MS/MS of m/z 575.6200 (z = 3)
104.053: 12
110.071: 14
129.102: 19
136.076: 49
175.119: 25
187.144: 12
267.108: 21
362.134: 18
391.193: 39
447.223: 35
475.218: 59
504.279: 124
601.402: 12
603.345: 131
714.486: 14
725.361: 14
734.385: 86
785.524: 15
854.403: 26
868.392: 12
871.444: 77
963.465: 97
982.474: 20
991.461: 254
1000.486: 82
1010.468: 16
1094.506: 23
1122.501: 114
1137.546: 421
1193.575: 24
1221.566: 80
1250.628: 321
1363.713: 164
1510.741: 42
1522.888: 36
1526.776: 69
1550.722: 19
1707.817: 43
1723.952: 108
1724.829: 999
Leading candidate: [Gln->pyro-Glu]-QSYLIHEHMVITDR
Probability: 99%
Modifications: cyclisation to pyroglutamate on the N-terminus
Error: +1.7 ppm
Intensity explained: 91%
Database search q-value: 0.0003
Observed mass: 1723.838 Da
Fragment annotation:
| m/z | ion |
|---|---|
| 1724.83 | p |
| 1137.55 | y9 |
| 1250.63 | y10 |
| 991.46 | b8 |
| 1363.71 | y11 |
| 603.35 | y5 |
| 504.28 | y4 |
| 1122.50 | b9 |
| 963.47 | a8 |
| 734.39 | y6 |
| 1000.49 | y8 |
| 1221.57 | b10 |
| 871.44 | y7 |
| 1526.78 | y12 |
| 475.22 | b4 |
| 136.08 | Y immonium |
| 391.19 | y3 |
| 447.22 | a4 |
| 854.40 | b7 |
| 175.12 | y1 |
| 1193.58 | a10 |
| 1094.51 | a9 |
| 267.11 | internal HE |
| 982.47 | y8-H2O |
| 1550.72 | b13 |
| 362.13 | b3 |
| 725.36 | b6 |
| 110.07 | H immonium |
| 104.05 | M immonium |

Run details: Material from Bos taurus was analysed. Keep in mind that nobody digested this sample with a protease before measuring it.